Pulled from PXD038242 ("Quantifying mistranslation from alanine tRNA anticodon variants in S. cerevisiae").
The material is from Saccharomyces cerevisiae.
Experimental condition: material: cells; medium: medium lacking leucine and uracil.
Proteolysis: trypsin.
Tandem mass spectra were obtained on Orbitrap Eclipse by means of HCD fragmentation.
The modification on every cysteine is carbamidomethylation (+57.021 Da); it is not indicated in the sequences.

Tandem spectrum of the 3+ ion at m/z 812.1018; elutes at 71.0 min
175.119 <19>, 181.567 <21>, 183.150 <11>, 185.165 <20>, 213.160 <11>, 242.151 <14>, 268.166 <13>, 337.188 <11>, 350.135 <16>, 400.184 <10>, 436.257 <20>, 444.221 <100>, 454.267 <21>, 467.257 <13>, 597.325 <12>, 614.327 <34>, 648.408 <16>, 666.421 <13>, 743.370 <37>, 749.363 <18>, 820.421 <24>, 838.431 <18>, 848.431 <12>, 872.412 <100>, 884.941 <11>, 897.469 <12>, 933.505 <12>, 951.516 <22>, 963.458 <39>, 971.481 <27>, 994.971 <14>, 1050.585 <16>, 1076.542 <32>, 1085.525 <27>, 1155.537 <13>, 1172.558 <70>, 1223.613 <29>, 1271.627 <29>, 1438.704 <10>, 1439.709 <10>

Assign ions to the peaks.
444.22: y4; 872.41: y7; 1172.56: y10; 743.37: y6; 614.33: y5; 1271.63: y11; 971.48: y8; 1085.53: y9; 454.27: int PLGSV; 185.17: a2; 175.12: y1; 648.41: b7-18; 1050.59: b11; 268.17: int K[+42.0106]P; 666.42: b7; 1155.54: y10-17; 597.33: int PEGTIV; 213.16: b2; 884.94: y16^2+

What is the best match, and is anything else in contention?
- VLPLGSVPEGTIVSNVEEK[+42.0106]PGDR | confident

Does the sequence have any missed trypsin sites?
Missed sites: 0.

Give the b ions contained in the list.
b2, b7 and b11.

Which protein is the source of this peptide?
Large ribosomal subunit protein uL2B (RPL2B, P0CX46), residues 101 to 123.